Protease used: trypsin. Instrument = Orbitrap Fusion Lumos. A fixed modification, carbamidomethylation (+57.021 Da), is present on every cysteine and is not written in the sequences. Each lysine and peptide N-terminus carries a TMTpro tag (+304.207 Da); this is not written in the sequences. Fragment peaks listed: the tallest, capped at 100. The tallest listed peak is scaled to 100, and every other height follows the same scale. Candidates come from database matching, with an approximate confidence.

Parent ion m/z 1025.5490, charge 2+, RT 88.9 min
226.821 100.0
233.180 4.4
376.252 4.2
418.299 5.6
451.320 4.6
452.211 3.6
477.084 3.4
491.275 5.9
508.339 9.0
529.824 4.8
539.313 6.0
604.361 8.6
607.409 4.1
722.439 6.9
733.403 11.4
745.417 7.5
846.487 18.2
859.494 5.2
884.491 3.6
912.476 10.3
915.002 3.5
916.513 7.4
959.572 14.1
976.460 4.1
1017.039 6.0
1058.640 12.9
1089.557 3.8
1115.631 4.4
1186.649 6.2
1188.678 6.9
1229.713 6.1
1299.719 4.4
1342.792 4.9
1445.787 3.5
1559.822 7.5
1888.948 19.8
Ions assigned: y12 (1188.678); y15 (1445.787); y16 (1559.822); b1 (376.252); b2 (491.275); b8 (976.460); b9 (1089.557); y13-H2O (1299.719); parent-NH3^2 (1017.039)
Peptide candidates:
1. ADNAGEGGILTLMSLAGR: strong
Mods: only the fixed ones | Molecular formula: C80[13C]7H149N23[15N]2O29S | Precursor error: -0.7 ppm | Intensity explained: 14% | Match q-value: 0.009 | Observed mass: 2049.083 Da | Residues the ladder does not order: A4-E6, L10-R18